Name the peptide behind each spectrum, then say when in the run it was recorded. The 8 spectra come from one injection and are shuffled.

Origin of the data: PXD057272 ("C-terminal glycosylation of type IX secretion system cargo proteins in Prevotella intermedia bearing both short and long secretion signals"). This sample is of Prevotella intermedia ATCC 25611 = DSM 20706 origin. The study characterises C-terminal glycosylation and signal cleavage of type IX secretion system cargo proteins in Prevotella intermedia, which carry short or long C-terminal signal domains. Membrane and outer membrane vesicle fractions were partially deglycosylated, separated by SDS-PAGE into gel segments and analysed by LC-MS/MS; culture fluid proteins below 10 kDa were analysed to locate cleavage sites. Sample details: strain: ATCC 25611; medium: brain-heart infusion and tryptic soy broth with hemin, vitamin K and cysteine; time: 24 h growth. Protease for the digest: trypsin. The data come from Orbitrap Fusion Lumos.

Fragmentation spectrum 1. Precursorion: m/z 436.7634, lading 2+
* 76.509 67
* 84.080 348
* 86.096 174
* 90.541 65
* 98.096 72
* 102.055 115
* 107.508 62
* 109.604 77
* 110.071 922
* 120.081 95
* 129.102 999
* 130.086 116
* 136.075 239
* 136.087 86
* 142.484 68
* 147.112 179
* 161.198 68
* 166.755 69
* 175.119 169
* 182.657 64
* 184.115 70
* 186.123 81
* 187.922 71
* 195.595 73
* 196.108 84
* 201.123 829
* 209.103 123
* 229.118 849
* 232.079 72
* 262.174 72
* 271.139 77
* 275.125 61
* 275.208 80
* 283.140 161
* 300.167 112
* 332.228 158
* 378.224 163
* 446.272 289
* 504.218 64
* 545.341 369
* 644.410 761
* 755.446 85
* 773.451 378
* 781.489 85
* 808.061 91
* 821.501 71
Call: VEVVNGKK, very high
Fragment ions:
84.080  Imm-K-NH3
102.055  Imm-E
129.102  y1-H2O
130.086  y1-NH3
147.112  y1
186.123  int. GK
201.123  a2
229.118  b2
271.139  int. VNG
275.208  y2
300.167  int. NGK
332.228  y3
378.224  y7-H2O^2+
446.272  y4
545.341  y5
644.410  y6
755.446  y7-H2O
773.451  y7
RT (min): 17.9

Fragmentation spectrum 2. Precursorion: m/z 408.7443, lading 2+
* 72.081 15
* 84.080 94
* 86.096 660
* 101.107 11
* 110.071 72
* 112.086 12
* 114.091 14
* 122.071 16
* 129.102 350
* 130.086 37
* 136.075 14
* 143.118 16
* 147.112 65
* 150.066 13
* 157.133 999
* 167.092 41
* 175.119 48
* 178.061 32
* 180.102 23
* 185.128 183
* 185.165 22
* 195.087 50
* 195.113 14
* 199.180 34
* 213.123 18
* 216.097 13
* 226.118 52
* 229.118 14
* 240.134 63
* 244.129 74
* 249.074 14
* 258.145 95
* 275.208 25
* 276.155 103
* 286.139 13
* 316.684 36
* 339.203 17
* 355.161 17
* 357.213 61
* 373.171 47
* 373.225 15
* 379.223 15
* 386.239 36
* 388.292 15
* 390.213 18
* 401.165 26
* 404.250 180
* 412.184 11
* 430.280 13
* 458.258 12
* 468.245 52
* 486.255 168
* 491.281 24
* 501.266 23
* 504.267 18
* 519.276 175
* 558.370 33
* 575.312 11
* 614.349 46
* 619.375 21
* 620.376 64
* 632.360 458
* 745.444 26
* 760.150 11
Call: AILDKEK, very high
Fragment ions:
84.080  Imm-K-NH3
86.096  Imm-L/I
101.107  Imm-K
129.102  y1-H2O
130.086  y1-NH3
147.112  y1
157.133  a2
185.128  b2
229.118  int. LD
244.129  int. DK
258.145  y2-H2O
276.155  y2
316.684  y5^2+
355.161  int. DKE-H2O
357.213  int. LDK
373.171  int. DKE
373.225  y6^2+
386.239  y3-H2O
404.250  y3
486.255  int. LDKE
501.266  y4-H2O
519.276  y4
614.349  y5-H2O
632.360  y5
745.444  y6
RT (min): 19.7

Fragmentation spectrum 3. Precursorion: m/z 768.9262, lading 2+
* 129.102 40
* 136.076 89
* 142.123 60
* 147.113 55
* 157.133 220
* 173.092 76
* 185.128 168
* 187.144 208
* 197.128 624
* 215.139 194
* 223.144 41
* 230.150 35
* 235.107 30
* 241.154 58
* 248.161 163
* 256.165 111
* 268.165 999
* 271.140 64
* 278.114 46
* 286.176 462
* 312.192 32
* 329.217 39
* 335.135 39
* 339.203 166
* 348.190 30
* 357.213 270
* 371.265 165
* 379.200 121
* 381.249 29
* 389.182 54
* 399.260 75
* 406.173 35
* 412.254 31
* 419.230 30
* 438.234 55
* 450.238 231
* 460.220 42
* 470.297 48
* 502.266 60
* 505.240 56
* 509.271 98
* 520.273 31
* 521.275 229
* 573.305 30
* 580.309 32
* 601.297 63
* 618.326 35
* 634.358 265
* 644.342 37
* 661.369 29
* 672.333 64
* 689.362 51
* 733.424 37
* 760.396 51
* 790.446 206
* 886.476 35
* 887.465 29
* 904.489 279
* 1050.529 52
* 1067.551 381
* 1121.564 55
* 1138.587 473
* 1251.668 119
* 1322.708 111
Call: ITAIAYNGVLAAMTK, very high
Fragment ions:
129.102  y1-H2O
136.076  Imm-Y
147.113  y1
157.133  int. AI-CO
173.092  int. TA
185.128  int. AI
187.144  a2
197.128  b2-H2O
215.139  b2
230.150  y2-H2O
235.107  int. AY
248.161  y2
256.165  int. AIA
268.165  b3-H2O
271.140  int. NGV
278.114  int. YN
286.176  b3
335.135  int. YNG
348.190  int. IAY
357.213  int. TAIA
371.265  a4
379.200  y3
381.249  b4-H2O
399.260  b4
406.173  int. AYNG
419.230  int. AIAY
450.238  y4
470.297  b5
521.275  y5
634.358  y6
733.424  y7
790.446  y8
886.476  b9-NH3
887.465  y9-NH3
904.489  y9
1050.529  y10-NH3
1067.551  y10
1121.564  y11-NH3
1138.587  y11
1251.668  y12
1322.708  y13
RT (min): 46.7

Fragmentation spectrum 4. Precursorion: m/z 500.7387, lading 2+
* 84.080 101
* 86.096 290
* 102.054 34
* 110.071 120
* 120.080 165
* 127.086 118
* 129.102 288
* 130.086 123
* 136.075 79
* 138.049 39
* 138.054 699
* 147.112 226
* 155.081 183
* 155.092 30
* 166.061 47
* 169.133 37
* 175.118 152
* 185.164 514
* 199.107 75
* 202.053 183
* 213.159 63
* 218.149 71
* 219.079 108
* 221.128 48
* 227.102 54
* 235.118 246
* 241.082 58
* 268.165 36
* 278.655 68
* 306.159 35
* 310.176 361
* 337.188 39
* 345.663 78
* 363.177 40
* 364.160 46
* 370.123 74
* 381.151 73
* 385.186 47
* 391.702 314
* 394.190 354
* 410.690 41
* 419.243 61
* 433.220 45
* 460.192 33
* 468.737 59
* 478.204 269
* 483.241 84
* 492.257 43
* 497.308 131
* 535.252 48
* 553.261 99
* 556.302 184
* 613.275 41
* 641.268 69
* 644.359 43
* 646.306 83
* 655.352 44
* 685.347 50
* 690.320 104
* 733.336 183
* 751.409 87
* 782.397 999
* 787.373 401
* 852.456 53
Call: AM[+15.9949]PEHIMR, very high
Fragment ions:
86.096  Imm-L/I
102.054  Imm-E
110.071  Imm-H
155.081  b2-CH4SO
175.118  y1
219.079  b2
278.655  y4^2+
306.159  y2
364.160  int. PEH
391.702  y6^2+
419.243  y3
468.737  prec-CH4SO^2+
556.302  y4
685.347  y5
782.397  y6
RT (min): 20.5

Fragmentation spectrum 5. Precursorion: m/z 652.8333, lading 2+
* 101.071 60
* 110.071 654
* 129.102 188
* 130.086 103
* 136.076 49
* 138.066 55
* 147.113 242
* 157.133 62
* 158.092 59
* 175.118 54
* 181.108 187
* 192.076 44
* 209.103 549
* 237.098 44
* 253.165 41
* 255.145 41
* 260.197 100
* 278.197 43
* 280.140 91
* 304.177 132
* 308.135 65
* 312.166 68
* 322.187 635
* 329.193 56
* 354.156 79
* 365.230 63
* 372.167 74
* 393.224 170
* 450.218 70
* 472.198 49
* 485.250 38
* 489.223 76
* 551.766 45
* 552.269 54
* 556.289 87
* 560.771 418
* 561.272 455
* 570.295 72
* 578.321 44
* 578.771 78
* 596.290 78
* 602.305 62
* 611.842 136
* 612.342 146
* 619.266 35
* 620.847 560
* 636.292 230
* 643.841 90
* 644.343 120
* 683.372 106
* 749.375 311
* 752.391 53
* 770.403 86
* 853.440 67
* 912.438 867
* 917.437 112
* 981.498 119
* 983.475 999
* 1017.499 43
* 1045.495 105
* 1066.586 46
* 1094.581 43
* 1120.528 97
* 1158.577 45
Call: LAHAYLFC[+57.0215]GPR, very high
Fragment ions:
110.071  Imm-H
136.076  Imm-Y
157.133  a2
158.092  y1-NH3
175.118  y1
181.108  int. AH-CO
209.103  int. AH
255.145  y2-NH3
280.140  int. AHA
304.177  b3-H2O
312.166  y3-NH3
322.187  b3
329.193  y3
365.230  a4
372.167  int. HAY
393.224  b4
472.198  y4-NH3
485.250  int. HAYL
489.223  y4
556.289  b5
560.771  y9^2+
561.272  y9^2+ isotope
596.290  y10^2+
619.266  y5-NH3
636.292  y5
749.375  y6
912.438  y7
983.475  y8
1120.528  y9
RT (min): 30.8

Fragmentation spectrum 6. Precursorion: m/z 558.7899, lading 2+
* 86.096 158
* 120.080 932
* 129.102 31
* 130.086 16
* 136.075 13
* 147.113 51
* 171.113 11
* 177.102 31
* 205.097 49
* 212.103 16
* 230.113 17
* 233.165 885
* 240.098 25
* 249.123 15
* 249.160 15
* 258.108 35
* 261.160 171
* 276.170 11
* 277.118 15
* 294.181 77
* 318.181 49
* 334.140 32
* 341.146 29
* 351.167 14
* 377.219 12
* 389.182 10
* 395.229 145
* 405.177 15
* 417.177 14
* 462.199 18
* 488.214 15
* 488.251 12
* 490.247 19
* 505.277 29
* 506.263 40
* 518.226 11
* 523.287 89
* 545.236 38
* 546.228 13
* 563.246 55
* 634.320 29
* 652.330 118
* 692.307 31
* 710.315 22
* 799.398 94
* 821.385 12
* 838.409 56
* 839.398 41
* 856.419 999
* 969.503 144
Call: FLGFEQTFK, very high
Fragment ions:
86.096  Imm-L/I
120.080  Imm-F
129.102  y1-H2O
130.086  y1-NH3
147.113  y1
171.113  int. LG
177.102  int. GF-CO
205.097  int. GF
212.103  int. QT-H2O
230.113  int. QT
233.165  a2
240.098  int. EQ-H2O
249.123  int. TF
258.108  int. EQ
261.160  b2
276.170  y2-H2O
277.118  int. FE
294.181  y2
318.181  b3
334.140  int. GFE
377.219  y3-H2O
395.229  y3
405.177  int. FEQ
462.199  int. GFEQ
505.277  y4-H2O
506.263  y4-NH3
523.287  y4
634.320  y5-H2O
652.330  y5
799.398  y6
838.409  y7-H2O
839.398  y7-NH3
856.419  y7
969.503  y8
RT (min): 43.0

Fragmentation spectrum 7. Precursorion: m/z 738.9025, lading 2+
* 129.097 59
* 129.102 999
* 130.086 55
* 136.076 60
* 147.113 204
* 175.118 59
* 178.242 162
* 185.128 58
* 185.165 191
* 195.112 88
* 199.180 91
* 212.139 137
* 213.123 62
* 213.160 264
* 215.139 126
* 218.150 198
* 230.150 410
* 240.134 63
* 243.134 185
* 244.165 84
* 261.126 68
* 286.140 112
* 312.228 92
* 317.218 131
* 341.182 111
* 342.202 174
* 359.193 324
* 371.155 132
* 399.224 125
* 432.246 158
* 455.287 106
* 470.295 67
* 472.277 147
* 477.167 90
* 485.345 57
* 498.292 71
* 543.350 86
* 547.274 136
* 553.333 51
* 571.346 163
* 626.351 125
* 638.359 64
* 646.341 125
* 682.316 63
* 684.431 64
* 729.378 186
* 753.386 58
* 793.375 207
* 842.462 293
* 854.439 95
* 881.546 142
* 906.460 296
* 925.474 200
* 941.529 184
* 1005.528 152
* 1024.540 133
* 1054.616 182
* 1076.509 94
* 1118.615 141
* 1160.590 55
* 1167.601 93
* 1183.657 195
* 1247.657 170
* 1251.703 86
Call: TKELVIM[+15.9949]VDDVAK, very high
Fragment ions:
129.102  y1-H2O
130.086  y1-NH3
147.113  y1
212.139  b2-H2O
213.123  b2-NH3
218.150  y2
230.150  b2
286.140  int. DVA
317.218  y3
341.182  b3-H2O
342.202  int. ELV
359.193  b3
432.246  y4
455.287  int. ELVI
470.295  int. KELV
472.277  b4
477.167  int. M[+15.9949]VDD
543.350  a5
547.274  y5
553.333  b5-H2O
571.346  b5
646.341  y6
684.431  b6
729.378  y7-CH4SO
793.375  y7
842.462  y8-CH4SO
906.460  y8
941.529  y9-CH4SO
1005.528  y9
1054.616  y10-CH4SO
1118.615  y10
1160.590  b10
1183.657  y11-CH4SO
1247.657  y11
RT (min): 32.5

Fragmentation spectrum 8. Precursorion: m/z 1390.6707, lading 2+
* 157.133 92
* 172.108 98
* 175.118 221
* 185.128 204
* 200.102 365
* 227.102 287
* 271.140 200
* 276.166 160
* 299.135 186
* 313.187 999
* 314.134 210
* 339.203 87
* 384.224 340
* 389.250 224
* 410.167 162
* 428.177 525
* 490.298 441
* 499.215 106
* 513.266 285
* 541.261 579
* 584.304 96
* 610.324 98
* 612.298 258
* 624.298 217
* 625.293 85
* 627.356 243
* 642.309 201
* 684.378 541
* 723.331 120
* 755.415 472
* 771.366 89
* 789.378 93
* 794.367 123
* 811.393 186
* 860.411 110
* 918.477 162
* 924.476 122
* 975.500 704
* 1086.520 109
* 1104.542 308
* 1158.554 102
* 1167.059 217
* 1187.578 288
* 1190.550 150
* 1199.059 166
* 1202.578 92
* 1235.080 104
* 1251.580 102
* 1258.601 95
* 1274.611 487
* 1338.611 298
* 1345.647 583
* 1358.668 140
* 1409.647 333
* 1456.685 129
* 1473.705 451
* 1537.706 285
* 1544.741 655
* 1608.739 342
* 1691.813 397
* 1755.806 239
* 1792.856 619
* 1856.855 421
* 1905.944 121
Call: IAQAPESNITFAQASM[+15.9949]EGYAGHTLTR, very high
Fragment ions:
157.133  a2
172.108  int. AQ-CO
175.118  y1
185.128  b2
200.102  int. AQ
227.102  int. PE
271.140  int. AQA
276.166  y2
313.187  b3
314.134  int. PES
384.224  b4
389.250  y3
428.177  int. PESN
490.298  y4
541.261  int. PESNI
610.324  b6
627.356  y5
642.309  int. PESNIT
684.378  y6
755.415  y7
794.367  b8-NH3
811.393  b8
918.477  y8
924.476  b9
975.500  y9
1104.542  y10
1167.059  y22-CH4SO^2+
1187.578  y11-CH4SO
1190.550  y22-NH3^2+
1199.059  y22^2+
1251.580  y11
1274.611  y12-CH4SO
1338.611  y12
1345.647  y13-CH4SO
1358.668  prec-CH4SO^2+
1409.647  y13
1473.705  y14-CH4SO
1537.706  y14
1544.741  y15-CH4SO
1608.739  y15
1691.813  y16-CH4SO
1755.806  y16
1792.856  y17-CH4SO
1856.855  y17
1905.944  y18-CH4SO
RT (min): 36.5